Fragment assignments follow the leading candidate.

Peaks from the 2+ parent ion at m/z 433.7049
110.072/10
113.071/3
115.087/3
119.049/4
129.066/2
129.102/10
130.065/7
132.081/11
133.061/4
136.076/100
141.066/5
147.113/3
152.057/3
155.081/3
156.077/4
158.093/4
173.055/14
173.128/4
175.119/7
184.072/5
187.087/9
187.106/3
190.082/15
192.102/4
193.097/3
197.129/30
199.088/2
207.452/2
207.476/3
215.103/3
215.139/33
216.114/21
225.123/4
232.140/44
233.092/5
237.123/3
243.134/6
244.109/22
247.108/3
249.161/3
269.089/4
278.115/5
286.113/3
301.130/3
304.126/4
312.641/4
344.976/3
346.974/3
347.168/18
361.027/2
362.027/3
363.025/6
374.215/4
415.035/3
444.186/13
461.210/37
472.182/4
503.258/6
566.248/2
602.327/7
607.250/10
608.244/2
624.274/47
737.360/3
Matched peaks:
  136.076 Imm-Y
  624.274 y(5)+
  232.140 y(2)+
  461.210 y(4)+
  215.139 a(2)+
  347.168 y(3)+
  173.055 internal-DG
  444.186 y(4)-NH3+
  607.250 y(5)-NH3+
  175.119 y(1)+
  243.134 b(2)+
  278.115 internal-YN
  158.093 y(1)-NH3+
  304.126 y(5)-NH3++
  312.641 y(5)++
  225.123 b(2)-H2O+
  737.360 y(6)+
Possible sequences:
- ELYNDGR | 99%
PTMs: none
Elemental formula: C36H55N11O14
Calculated monoisotopic mass: 865.3930 Da
Matched intensity: 57%
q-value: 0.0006

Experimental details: Protein digestion was performed with trypsin. Spectra from Q Exactive, fragmentation method HCD.